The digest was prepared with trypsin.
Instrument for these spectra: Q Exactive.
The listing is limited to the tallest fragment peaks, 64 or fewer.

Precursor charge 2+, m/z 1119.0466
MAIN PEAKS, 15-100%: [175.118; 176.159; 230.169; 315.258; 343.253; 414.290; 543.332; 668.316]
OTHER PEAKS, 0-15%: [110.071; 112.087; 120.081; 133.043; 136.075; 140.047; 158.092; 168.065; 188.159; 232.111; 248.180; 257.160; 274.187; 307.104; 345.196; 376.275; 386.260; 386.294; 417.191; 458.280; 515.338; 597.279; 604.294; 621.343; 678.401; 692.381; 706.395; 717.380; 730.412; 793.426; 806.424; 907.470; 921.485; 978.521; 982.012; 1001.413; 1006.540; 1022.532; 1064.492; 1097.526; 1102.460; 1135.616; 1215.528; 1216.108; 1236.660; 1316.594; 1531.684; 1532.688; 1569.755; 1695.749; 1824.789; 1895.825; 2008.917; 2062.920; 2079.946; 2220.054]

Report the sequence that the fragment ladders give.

Precursor record: m/z 1119.0466 | charge 2+ | neutral mass 2236.079 Da.

Start at 19.018 (water plus a proton) and follow the y series from the C-terminus:
y1 175.118: +156.100 = R
y2 274.187: +99.069 = V
y4 597.279: +323.092 = a gap that may be C(+57.02) + Y (this step gives no order)
y5 668.316: +71.037 = A
y? 1001.413: +333.097 = a gap that may be M(+15.99) + W (this step gives no order)
y? 1102.460: +101.047 = T
y? 1316.594: +214.134 = a gap that may be L/I + T (this step gives no order)
y? 1531.684: +215.090 = a gap that may be N + T, or Q + S (this step gives no order)
From the end of the y ladder to the whole peptide (MH+): 705.40 = a stretch of undetermined residues

We read the b series from the N-terminus, starting from a proton (1.007):
b1 343.253: +342.246 = L/I with the terminal +229.16
b2 414.290: +71.037 = A
b3 543.332: +129.042 = E
b4 706.395: +163.063 = Y
b5 793.426: +87.031 = S
b6 921.485: +128.059 = Q
b7 1022.532: +101.047 = T
b8 1135.616: +113.084 = L/I
b9 1236.660: +101.044 = T
b? 1569.755: +333.095 = a gap that may be M(+15.99) + W (this step gives no order)

These singly charged ions give only part of the sequence: [TMT6plex]-LAEYSQTLT{333.095}A{323.092}VR. Read L as L or I.

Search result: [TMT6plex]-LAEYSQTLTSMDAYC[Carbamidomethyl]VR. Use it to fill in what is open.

The gap of 333.095 is SMD, calculated 333.099.
The gap of 323.092 is YC[Carbamidomethyl], calculated 323.094.
Peptide mass: 2236.071 Da (calculated).

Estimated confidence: confident
Peak annotations:
mz,ion
112.087,imm(R-NH3)
133.043,imm(C(cam))
136.075,imm(Y)
158.092,y1-NH3
175.118,y1
230.169,tag ion
257.160,y2-NH3
274.187,y2
315.258,a1
343.253,b1
386.294,a2
414.290,b2
417.191,y3-NH3
515.338,a3
543.332,b3
597.279,y4
668.316,y5
678.401,a4
706.395,b4
793.426,b5
921.485,b6
1001.413,y8
1022.532,b7
1102.460,y9
1135.616,b8
1236.660,b9
1316.594,y11
1531.684,y13
1569.755,b12